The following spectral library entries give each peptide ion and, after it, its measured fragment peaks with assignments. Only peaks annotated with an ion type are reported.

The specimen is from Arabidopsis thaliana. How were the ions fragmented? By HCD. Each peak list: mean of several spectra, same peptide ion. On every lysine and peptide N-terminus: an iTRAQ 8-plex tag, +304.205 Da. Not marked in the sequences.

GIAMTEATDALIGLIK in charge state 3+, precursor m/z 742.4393
  (102.0545,20) "imm. E"
  (104.0524,13) "imm. M"
  (213.0861,10) "int. TE-18"
  (217.0814,15) "int. TD"
  (231.0972,18) "int. TE"
  (270.1072,15) "int. ATD-18"
  (288.1182,14) "int. ATD"
  (305.2087,9) "intact tag"
  (362.2308,38) "b1"
  (447.3188,18) "a2"
  (451.3135,68) "y1"
  (546.3505,100) "b3"
  (564.3981,32) "y2"
  (677.3919,75) "b4"
  (734.5005,32) "y4"
  (760.4290,34) "b5-18"
  (778.4372,35) "b5"
  (889.4762,12) "b6-18"
  (907.4805,48) "b6"
  (978.5185,20) "b7"
  (1194.5920,16) "b9"
How sure: near certain